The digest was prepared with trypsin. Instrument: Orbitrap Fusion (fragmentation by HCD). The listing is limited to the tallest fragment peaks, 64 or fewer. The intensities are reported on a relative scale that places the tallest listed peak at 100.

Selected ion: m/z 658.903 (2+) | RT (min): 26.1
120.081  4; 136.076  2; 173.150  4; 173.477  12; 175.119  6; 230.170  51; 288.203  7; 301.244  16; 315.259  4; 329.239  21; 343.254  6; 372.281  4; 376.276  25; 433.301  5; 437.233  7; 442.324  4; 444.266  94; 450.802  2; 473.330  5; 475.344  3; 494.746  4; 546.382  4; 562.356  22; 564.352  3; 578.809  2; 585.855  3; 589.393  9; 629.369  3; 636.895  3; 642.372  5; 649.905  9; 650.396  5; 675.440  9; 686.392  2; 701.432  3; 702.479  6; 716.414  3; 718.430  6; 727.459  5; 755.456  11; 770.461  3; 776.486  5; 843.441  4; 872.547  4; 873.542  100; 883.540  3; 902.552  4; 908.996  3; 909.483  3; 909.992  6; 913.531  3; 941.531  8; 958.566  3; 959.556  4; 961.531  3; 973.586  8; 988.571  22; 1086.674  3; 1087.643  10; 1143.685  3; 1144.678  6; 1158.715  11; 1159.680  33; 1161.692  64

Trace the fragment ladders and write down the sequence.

The uncharged mass of the precursor at m/z 658.903 (2+) is 1315.791 Da.

The y series goes from the C-terminus, and its starting value is water plus a proton (19.018):
y1 376.276: +357.258 = K(+229.16)
y2 562.356: +186.080 = W
y3 675.440: +113.084 = L/I
y4 776.486: +101.046 = T
y5 873.542: +97.056 = P
y6 988.571: +115.029 = D
Mass difference, last y ion to MH+: 328.23 = V with the terminal +229.16

Stepping through the b ions from the N-terminus, beginning from a proton (1.007):
b1 329.239: +328.232 = V with the terminal +229.16
b2 444.266: +115.027 = D
b4 642.372: +198.106 = possibly P + T (order not shown)
b5 755.456: +113.084 = L/I
b6 941.531: +186.075 = W
Final b -> MH+ less water: 357.26 = K(+229.16)

The matching peptide is [+229.1629]-VDPTLWK[+229.1629]; 1315.791 Da is its calculated mass. Telling L from I takes more than these masses.

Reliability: 99%
Peak assignments: intact tag (230.17), a1 (301.24), b1 (329.24), y1 (376.28), b2 (444.27), y2 (562.36), b4 (642.37), precursor-18^2+ (649.91), precursor-17^2+ (650.40), y3 (675.44), a5 (727.46), b5 (755.46), y4 (776.49), y5 (873.54), a6 (913.53), b6 (941.53), y6 (988.57)